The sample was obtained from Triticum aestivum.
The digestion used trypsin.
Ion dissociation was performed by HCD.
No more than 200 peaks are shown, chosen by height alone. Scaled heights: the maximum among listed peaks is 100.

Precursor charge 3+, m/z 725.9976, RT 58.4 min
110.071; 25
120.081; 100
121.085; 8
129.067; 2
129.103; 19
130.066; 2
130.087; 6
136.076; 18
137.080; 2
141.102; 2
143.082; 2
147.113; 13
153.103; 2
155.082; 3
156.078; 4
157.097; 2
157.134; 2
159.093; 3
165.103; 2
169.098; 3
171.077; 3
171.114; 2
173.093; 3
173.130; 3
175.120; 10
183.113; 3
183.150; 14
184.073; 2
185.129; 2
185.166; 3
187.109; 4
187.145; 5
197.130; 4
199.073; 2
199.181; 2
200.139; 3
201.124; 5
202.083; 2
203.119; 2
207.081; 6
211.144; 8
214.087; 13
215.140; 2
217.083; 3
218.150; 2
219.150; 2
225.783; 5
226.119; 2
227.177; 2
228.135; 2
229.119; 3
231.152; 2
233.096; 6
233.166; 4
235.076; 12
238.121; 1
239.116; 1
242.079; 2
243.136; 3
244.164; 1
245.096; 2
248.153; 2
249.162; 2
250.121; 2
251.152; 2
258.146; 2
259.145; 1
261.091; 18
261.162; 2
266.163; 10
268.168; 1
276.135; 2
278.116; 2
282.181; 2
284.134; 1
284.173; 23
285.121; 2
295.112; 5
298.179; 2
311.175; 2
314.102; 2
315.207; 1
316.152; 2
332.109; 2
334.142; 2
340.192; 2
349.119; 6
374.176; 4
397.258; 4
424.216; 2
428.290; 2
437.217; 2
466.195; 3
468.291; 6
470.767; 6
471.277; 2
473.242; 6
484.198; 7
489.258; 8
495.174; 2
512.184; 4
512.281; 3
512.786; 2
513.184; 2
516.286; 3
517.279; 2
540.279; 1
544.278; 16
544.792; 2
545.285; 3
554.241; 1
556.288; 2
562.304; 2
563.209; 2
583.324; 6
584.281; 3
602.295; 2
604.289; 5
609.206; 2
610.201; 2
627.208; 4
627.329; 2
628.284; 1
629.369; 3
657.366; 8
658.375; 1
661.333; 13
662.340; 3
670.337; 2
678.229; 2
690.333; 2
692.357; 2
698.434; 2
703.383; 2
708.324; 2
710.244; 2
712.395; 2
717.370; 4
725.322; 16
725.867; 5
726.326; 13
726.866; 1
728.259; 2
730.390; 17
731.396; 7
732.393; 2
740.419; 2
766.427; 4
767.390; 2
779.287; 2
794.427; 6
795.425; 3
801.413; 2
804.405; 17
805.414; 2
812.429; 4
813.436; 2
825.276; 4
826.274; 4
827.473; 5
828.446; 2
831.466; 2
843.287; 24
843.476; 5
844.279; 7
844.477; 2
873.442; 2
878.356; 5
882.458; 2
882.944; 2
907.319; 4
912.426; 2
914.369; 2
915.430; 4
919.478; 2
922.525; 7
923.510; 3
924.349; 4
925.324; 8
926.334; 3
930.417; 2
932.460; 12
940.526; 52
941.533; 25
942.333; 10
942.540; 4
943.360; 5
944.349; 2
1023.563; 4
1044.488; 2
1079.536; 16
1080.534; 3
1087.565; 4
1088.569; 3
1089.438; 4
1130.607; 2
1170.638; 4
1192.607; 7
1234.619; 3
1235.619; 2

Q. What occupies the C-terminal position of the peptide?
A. Lysine, symbol K.

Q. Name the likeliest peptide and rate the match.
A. M[Oxidation]SNYDTDVFM[Oxidation]PLFDAIHK
Assignment confidence: almost certain, 99%

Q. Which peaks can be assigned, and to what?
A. 120.08 -> immonium F, 940.53 -> y8, 110.07 -> immonium H, 941.53 -> y8 isotope, 843.29 -> b7, 284.17 -> y2, 129.10 -> y1-H2O, 136.08 -> immonium Y, 730.39 -> y6, 544.28 -> int. PLFDA, 183.15 -> int. PL-CO, 147.11 -> y1, 235.08 -> b2, 266.16 -> y2-H2O, 925.32 -> b8-NH3, 121.09 -> immonium F isotope, 657.37 -> int. PLFDAI, 211.14 -> int. PL, 922.53 -> y8-H2O, 731.40 -> y6 isotope, 207.08 -> a2, 130.09 -> y1-NH3, 473.24 -> int. PLFD, 349.12 -> b3, 470.77 -> y8 2+, 468.29 -> y4, 583.32 -> y5, 295.11 -> int. FM[Oxidation], 878.36 -> b8-CH4SO, 843.48 -> y7, 1087.57 -> y9, 942.54 -> y8 2nd isotope, 1023.56 -> y9-CH4SO, 512.18 -> b4, 924.35 -> b8-H2O, 1170.64 -> y10-CH4SO, 397.26 -> y3, 233.17 -> int. LF-CO, 825.28 -> b7-H2O, 627.21 -> b5, 826.27 -> b7-H2O isotope, 545.29 -> int. PLFDA isotope, 1088.57 -> y9 isotope, 171.08 -> b2-CH4SO, 926.33 -> b8-NH3 isotope, 217.08 -> int. DT, 923.51 -> y8-NH3, 563.21 -> b5-CH4SO, 710.24 -> b6-H2O, 332.11 -> int. DTD, 495.17 -> int. YDTD, 779.29 -> b7-CH4SO, 334.14 -> int. FDA, 202.08 -> int. SN, 157.13 -> int. AI-CO, 609.21 -> b5-H2O, 184.07 -> int. SN-H2O, 732.39 -> y6 2nd isotope, 261.16 -> int. LF, 199.07 -> int. DT-H2O, 251.15 -> int. IH, 844.48 -> y7 isotope, 137.08 -> immonium Y isotope, 314.10 -> int. DTD-H2O, 250.12 -> int. NY-CO, 245.10 -> int. M[Oxidation]P, 316.15 -> int. TDV, 285.12 -> b3-CH4SO, 278.12 -> int. NY, 728.26 -> b6, 513.18 -> b4 isotope, 437.22 -> int. DAIH, 185.13 -> int. AI
Likely co-fragmented peptide: MEIFQSLDGWAR, charge 2, m/z 726.85; its peaks: 175.12 -> y1, 261.09 -> b2, 374.18 -> b3, 489.26 -> y4, 604.29 -> y5, 717.37 -> y6, 804.41 -> y7, 932.46 -> y8, 1079.54 -> y9